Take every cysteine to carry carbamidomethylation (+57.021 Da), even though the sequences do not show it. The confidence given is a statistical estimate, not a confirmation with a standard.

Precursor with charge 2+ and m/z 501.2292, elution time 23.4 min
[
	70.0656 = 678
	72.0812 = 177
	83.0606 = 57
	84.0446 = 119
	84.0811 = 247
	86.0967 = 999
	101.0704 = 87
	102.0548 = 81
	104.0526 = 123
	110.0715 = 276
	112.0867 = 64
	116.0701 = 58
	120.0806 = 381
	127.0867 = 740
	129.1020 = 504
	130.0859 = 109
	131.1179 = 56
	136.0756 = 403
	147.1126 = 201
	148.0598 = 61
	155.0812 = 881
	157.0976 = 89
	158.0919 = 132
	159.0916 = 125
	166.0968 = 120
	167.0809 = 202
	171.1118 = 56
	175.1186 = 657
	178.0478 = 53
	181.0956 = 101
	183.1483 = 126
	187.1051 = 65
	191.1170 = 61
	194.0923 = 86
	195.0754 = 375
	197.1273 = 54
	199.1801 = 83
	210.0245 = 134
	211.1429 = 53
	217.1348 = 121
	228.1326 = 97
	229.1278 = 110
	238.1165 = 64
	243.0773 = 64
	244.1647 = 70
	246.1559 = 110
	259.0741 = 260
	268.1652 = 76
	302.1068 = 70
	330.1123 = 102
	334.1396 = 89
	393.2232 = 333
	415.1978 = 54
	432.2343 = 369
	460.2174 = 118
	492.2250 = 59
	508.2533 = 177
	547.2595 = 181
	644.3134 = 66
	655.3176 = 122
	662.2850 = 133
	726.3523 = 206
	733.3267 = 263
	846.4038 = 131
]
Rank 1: QM[Oxidation]AFDFAR (near certain, 99%)
Chemical formula: C44H64N12O13S
Monoisotopic mass: 1000.4437 Da
Mass error: +0.2 ppm
Explained intensity: 25%
Backbone bonds with an ion: 6 of 7
Protein match: Clathrin coat assembly protein AP180 (Snap91, Q61548)
Species: Mus musculus
Residues the ladder does not order: Q1-M2
Peak annotations: y1 175.1186 | Imm-F 120.0806 | y3 393.2232 | b2-NH3 259.0741 | y6 726.3523 | y4 508.2533 | y1-NH3 158.0919 | Imm-M 104.0526 | y5 655.3176 | Imm-Q-NH3 84.0446 | y2 246.1559 | y2-NH3 229.1278 | b3-NH3 330.1123 | int. AFD 334.1396 | a1 101.0704 | Imm-R-NH3 112.0867 | parent-H2O 2+ 492.2250
Likely co-fragmented peptide: GPLADDWAR (2+, m/z 500.75): b2 155.0812 | b3 268.1652 | y3 432.2343 | y4 547.2595 | y5 662.2850 | y6 733.3267 | y7 846.4038

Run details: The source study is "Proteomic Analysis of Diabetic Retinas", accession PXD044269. Species sampled: Mus musculus. The study asks how diabetes changes the retinal proteome and O-glycoproteome in mice. Retinas from streptozotocin-induced diabetic and vehicle-treated control mice were taken 12 weeks after injection and analysed by global GeLC-MS/MS proteomics, with a separate O-glycan enriched workflow. Experimental condition: strain: C57BL/6J; material: retina; extract: global proteome (no glycan enrichment). Protease for the digest: trypsin. Acquired on LTQ Orbitrap Velos with HCD.